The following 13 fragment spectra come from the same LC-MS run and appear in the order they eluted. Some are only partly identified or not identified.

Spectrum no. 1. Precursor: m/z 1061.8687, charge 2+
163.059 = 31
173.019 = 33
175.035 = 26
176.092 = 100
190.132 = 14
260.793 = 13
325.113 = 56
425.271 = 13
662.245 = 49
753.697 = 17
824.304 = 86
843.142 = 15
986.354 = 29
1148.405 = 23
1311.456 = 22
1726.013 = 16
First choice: unidentified

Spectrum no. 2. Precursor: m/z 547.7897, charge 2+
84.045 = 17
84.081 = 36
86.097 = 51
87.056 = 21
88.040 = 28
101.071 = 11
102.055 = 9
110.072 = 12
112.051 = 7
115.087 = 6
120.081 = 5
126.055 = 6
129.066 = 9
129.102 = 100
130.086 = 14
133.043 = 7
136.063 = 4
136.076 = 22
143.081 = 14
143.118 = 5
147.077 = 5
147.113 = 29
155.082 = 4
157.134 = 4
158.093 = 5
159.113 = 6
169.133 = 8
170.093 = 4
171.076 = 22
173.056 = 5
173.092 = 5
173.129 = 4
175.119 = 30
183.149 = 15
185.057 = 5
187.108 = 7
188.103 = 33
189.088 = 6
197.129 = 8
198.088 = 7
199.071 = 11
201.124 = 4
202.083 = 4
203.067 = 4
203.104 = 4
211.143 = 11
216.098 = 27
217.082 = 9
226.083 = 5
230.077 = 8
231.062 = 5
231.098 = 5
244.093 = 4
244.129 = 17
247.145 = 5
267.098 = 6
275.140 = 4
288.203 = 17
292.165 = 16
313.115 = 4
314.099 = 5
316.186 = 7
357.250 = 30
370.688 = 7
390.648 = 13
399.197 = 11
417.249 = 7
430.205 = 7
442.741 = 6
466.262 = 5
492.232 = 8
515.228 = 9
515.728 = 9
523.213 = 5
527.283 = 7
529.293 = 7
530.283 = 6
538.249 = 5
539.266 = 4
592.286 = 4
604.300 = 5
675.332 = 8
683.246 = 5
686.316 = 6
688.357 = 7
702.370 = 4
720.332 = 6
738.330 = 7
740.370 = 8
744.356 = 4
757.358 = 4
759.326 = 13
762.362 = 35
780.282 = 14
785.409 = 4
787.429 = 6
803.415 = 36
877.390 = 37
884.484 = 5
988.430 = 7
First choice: YKTETDPIK (85%)
Mods: none
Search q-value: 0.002
Residues the ladder does not order: E4-D6, P7-I8
Ions assigned:
y1 147.113
y3 357.250
y6 702.370
y7 803.415
y8++ 466.262
b2 292.165
b6 738.330
y1-H2O 129.102
y1-NH3 130.086
y7-H2O 785.409
b2-NH3 275.140
immonium E-H2O 84.045
immonium K-NH3 84.081
immonium L/I 86.097
immonium D 88.040
immonium E 102.055
immonium Y 136.076
Looks chimeric with: NTDSEEELR/2 at m/z 546.74, with y1 175.119, b2 216.098, y2 288.203, y3 417.249, y5 675.332, y6 762.362, y7 877.390

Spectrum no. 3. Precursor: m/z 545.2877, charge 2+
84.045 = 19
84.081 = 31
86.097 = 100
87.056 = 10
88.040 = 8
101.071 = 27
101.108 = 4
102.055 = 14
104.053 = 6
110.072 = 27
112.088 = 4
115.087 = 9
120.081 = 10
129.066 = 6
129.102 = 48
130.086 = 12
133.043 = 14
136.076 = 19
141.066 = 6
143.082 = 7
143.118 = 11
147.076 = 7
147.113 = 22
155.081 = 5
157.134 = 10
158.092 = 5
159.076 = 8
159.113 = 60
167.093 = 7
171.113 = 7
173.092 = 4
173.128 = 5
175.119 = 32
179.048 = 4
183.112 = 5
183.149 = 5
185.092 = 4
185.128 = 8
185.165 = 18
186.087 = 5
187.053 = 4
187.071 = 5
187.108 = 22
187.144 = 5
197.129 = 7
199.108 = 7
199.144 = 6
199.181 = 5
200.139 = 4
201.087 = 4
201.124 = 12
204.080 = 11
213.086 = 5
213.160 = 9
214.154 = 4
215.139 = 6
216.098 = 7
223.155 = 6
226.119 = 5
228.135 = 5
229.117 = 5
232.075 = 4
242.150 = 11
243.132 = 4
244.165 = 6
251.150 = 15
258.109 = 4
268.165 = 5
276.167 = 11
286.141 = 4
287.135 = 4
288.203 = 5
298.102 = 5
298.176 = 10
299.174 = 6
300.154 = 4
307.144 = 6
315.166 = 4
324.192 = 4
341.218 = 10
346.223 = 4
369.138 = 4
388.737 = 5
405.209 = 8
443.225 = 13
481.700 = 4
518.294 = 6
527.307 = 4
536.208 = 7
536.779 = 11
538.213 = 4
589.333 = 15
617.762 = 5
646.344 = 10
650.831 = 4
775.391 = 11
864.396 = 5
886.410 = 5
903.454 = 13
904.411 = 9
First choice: none found

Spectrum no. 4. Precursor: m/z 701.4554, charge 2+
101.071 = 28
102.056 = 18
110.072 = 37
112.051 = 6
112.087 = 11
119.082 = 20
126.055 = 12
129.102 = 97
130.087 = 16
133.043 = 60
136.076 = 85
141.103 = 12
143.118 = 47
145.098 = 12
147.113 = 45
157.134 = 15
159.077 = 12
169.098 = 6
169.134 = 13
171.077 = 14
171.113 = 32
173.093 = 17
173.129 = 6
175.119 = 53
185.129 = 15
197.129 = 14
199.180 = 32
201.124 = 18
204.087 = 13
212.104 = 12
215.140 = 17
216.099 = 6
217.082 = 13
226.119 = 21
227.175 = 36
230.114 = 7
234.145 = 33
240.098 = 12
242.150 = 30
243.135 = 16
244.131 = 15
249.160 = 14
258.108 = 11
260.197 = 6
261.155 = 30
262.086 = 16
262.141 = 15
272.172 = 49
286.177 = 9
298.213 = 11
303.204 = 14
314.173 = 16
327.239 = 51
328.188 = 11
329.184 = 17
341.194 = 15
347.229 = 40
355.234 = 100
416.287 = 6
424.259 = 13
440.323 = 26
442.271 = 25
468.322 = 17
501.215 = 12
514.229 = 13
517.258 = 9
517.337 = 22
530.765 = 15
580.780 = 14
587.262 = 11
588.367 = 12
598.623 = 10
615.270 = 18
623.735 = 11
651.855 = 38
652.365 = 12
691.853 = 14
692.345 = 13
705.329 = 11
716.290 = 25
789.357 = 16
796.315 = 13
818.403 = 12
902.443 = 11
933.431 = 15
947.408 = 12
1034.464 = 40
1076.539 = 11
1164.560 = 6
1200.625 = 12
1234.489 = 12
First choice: none found

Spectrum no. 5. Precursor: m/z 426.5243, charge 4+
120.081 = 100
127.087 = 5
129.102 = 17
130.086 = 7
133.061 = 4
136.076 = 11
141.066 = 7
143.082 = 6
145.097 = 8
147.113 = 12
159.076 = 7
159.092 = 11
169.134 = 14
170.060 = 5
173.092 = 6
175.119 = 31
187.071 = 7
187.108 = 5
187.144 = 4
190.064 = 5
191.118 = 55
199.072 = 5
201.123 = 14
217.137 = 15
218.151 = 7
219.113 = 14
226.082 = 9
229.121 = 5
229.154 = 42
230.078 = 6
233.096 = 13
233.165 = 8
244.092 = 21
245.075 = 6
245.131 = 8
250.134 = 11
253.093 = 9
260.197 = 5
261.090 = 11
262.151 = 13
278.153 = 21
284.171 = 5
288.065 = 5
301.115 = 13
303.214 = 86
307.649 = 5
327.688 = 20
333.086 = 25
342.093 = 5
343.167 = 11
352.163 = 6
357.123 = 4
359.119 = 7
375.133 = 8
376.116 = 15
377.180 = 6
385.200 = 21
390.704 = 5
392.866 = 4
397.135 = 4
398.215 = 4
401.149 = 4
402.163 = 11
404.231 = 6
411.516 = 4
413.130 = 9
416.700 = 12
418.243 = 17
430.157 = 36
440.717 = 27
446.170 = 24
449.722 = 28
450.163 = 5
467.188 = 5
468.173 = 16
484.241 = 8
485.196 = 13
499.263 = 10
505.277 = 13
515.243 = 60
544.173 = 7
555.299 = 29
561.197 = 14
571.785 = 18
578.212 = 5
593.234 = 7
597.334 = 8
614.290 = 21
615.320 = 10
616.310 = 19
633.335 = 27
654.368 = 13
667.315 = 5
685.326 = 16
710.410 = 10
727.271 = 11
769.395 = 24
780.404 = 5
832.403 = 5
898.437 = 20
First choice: unassigned

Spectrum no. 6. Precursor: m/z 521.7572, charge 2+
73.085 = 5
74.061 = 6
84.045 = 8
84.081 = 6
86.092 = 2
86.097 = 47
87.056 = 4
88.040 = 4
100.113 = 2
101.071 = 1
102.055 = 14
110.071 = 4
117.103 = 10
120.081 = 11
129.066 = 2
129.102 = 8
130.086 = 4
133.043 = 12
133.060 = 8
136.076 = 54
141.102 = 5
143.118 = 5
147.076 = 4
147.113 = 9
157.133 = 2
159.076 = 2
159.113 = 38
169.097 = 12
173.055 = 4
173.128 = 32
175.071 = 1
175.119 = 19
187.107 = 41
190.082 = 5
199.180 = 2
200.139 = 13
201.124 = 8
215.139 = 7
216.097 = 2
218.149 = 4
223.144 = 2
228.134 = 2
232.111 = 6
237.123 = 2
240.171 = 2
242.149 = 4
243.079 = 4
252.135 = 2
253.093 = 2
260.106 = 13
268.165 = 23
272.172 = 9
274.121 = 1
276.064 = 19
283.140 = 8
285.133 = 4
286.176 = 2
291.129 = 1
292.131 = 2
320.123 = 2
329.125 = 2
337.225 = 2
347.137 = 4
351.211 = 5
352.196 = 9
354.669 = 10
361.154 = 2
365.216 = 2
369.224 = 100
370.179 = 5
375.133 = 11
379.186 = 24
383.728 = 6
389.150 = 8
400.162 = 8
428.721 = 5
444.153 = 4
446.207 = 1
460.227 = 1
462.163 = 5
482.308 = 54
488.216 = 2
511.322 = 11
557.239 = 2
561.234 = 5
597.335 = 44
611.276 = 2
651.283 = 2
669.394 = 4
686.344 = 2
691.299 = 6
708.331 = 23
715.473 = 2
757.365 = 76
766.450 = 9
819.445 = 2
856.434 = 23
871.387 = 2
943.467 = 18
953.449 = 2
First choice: no reliable match
Part of the spectrum fits: VSVC[Carbamidomethyl]DIPPR/2 at m/z 521.77, with y1 175.119, b2 187.107, y2 272.172, b3 286.176, y3 369.224, b4 446.207, y4 482.308, b5 561.234, y5 597.335, y6 757.365, y7 856.434, y8 943.467

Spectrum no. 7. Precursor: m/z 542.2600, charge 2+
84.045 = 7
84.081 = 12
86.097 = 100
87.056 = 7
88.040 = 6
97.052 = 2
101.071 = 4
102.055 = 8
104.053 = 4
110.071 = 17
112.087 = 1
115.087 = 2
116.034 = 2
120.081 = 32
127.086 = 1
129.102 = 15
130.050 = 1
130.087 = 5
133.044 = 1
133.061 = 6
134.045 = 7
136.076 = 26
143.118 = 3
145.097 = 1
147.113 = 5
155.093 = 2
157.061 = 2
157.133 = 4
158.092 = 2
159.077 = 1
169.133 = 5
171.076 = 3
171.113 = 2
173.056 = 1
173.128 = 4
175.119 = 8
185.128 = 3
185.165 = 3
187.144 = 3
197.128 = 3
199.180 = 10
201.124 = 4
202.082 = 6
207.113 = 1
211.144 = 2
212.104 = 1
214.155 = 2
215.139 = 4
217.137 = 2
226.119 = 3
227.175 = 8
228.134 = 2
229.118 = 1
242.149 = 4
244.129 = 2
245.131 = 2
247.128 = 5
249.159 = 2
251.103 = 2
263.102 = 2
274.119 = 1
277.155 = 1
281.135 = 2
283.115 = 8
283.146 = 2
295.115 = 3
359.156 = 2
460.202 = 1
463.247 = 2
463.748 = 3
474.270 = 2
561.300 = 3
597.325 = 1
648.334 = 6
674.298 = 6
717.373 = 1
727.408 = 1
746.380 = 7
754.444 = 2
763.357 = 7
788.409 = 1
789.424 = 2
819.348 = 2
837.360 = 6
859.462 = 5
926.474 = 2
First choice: no confident match

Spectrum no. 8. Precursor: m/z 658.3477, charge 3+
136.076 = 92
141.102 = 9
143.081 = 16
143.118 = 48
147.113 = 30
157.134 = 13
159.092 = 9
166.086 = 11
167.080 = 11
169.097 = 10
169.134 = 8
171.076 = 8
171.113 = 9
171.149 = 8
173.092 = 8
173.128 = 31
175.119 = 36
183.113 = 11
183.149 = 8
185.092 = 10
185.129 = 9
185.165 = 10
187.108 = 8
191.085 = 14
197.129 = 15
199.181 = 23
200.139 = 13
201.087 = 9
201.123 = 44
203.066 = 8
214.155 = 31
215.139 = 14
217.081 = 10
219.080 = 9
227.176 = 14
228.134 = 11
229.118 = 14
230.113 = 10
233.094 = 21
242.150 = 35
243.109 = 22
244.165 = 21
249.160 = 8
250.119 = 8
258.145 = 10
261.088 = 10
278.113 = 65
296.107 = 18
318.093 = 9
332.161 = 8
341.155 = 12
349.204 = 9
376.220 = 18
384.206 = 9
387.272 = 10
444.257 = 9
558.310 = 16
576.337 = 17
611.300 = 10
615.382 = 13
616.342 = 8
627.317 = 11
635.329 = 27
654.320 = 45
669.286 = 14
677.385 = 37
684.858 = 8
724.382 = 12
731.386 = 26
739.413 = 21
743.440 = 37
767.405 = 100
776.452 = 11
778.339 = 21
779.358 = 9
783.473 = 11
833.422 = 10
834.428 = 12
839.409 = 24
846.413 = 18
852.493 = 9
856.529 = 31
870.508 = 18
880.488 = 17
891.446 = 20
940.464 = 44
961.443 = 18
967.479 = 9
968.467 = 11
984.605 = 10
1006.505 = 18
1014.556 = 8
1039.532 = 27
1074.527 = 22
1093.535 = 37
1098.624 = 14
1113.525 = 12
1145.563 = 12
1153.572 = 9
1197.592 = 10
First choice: EREAPAIISDDVTSLTQK (95%)
Mods: none
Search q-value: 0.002
Residues the ladder does not order: E1-A6, S14-L15, T16-Q17
Ions assigned:
y1 147.113
y3 376.220
y5 576.337
y6 677.385
y7 776.452
y9 1006.505
y10 1093.535
b6 654.320
b7 767.405
b7++ 384.206
b8 880.488
y2-NH3 258.145
a7 739.413
a8 852.493

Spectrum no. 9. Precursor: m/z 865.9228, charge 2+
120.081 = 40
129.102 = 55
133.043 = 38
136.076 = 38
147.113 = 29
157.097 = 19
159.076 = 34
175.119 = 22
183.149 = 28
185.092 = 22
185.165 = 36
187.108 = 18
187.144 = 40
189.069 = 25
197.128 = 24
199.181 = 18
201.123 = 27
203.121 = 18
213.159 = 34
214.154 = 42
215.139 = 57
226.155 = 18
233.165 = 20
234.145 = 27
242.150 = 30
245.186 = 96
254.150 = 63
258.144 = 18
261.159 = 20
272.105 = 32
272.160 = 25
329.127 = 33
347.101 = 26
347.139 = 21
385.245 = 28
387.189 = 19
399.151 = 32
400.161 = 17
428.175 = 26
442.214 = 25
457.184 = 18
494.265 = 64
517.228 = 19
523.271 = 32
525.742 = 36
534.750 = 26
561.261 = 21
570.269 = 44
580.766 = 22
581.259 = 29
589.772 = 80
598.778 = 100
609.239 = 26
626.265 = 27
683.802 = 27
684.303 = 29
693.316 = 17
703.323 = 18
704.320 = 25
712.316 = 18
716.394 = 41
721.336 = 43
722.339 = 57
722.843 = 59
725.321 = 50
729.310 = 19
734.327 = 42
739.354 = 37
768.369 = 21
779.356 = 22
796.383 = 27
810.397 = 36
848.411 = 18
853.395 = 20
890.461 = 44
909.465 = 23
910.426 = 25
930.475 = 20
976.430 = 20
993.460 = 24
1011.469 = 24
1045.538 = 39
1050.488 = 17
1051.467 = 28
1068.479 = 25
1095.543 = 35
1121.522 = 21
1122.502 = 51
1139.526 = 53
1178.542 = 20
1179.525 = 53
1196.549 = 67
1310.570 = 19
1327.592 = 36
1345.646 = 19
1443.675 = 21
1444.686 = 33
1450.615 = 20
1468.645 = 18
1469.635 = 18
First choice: VGTQSYWVYADQVSK (90%)
Mods: none
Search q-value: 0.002
Residues the ladder does not order: V1-G2, S5-Y6, Y9-V13
Ions assigned:
y1 147.113
y2 234.145
y7 810.397
y8 909.465
y9 1095.543
y11 1345.646
b2 157.097
b3 258.144
y13-NH3++ 779.356
a2 129.102
immonium Y 136.076

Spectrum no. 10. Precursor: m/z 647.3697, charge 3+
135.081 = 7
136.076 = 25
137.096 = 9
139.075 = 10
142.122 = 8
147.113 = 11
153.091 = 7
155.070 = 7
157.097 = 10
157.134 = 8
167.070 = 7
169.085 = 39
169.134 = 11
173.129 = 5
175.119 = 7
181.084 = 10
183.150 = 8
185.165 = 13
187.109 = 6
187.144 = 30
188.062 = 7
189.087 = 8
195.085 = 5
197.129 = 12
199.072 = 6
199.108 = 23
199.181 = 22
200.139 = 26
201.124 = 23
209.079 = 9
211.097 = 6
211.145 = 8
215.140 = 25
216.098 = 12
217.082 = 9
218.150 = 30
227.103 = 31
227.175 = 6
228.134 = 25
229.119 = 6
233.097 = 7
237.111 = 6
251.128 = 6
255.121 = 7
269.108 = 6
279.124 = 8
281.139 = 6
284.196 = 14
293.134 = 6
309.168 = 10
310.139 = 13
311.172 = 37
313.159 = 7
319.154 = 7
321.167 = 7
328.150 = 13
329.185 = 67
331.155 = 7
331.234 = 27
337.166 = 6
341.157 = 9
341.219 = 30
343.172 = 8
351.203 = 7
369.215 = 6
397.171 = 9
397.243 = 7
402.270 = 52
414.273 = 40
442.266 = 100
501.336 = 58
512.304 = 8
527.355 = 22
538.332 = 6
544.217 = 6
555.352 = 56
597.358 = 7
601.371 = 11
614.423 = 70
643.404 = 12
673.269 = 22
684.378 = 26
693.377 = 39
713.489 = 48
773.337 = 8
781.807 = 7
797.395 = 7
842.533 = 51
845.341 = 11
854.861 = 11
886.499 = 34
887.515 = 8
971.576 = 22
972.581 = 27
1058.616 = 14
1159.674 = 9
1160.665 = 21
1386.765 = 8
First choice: no peptide assigned

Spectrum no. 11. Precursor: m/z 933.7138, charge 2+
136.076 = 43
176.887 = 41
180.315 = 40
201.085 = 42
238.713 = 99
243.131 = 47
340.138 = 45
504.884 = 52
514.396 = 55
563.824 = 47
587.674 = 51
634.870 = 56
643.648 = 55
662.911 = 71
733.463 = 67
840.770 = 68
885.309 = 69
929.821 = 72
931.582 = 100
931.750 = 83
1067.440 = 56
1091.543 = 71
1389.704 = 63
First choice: unknown

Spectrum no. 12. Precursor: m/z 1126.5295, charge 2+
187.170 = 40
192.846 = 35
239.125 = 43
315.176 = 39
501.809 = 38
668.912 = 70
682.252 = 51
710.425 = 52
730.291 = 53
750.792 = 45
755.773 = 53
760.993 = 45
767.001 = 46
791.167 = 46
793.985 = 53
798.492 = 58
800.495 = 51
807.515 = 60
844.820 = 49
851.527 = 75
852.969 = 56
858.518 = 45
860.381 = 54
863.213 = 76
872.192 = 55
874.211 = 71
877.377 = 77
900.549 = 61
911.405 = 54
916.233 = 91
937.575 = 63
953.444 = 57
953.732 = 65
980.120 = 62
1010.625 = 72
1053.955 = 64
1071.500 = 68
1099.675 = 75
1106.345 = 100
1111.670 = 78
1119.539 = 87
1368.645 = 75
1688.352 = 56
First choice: not identified

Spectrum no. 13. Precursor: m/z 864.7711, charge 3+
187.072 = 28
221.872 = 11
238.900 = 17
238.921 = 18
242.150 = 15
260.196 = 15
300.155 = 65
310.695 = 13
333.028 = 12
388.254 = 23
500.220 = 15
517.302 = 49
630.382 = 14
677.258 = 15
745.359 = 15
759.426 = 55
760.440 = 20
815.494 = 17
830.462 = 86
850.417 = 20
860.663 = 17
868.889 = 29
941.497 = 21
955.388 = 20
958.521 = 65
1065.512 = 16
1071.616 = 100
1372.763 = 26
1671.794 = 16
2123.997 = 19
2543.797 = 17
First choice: unknown

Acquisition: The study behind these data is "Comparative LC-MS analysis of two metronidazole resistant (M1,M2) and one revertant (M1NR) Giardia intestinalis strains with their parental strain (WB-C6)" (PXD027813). The biological source of the sample is Giardia lamblia ATCC 50803. Experimental condition: material: trophozoite cells; medium: TYI-S-33; strain: WB-C6; genotype: parental, metronidazole sensitive. The protease here was trypsin. Spectra from Q Exactive Plus, fragmentation method HCD.